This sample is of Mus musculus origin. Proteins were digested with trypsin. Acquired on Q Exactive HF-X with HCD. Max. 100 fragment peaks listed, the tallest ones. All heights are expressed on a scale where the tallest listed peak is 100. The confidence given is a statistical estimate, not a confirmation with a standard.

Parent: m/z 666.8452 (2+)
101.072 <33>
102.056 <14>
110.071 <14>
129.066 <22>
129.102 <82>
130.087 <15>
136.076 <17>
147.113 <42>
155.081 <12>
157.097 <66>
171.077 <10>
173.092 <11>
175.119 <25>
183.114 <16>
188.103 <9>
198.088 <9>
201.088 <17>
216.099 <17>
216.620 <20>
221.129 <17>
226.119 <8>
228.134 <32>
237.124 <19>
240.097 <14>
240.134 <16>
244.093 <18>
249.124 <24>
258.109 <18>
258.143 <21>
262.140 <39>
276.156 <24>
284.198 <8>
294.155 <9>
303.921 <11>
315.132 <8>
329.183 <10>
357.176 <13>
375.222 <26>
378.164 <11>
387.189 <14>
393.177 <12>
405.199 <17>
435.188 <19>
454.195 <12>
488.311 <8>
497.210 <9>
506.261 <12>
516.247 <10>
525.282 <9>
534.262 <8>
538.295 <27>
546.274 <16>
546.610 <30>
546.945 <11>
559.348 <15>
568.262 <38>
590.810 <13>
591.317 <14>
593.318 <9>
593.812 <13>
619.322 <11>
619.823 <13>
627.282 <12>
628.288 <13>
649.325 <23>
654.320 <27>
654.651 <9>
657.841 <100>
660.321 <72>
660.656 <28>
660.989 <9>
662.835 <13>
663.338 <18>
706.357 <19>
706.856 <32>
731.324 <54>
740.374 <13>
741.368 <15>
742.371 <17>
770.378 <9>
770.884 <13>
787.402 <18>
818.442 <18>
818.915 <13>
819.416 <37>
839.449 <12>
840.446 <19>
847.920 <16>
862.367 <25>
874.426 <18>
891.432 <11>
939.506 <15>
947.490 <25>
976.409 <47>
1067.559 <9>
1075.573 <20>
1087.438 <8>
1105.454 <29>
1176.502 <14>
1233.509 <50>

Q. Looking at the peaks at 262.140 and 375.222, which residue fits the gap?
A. The peaks are 113.082 apart, matching leucine or isoleucine (L/I) with residue mass 113.084.

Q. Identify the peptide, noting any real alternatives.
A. EQKEC[Carbamidomethyl]VALLDK, 0.99

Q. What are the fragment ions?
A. Imm-Q at 101.072, a1 at 102.056, y1-H2O at 129.102, y1-NH3 at 130.087, y1 at 147.113, b2-H2O at 240.097, b2 at 258.109, y2 at 262.140, y3 at 375.222, y4 at 488.311, y9²⁺ at 538.295, y5 at 559.348, y10-H2O²⁺ at 593.318, y10-NH3²⁺ at 593.812, parent-H2O²⁺ at 657.841, y7 at 818.442, y8 at 947.490, y9 at 1075.573

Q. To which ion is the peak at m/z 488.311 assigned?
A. The peak at m/z 488.311 is assigned to y4, which represents the last 4 residues (LLDK), charge 1+.

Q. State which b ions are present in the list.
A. b2.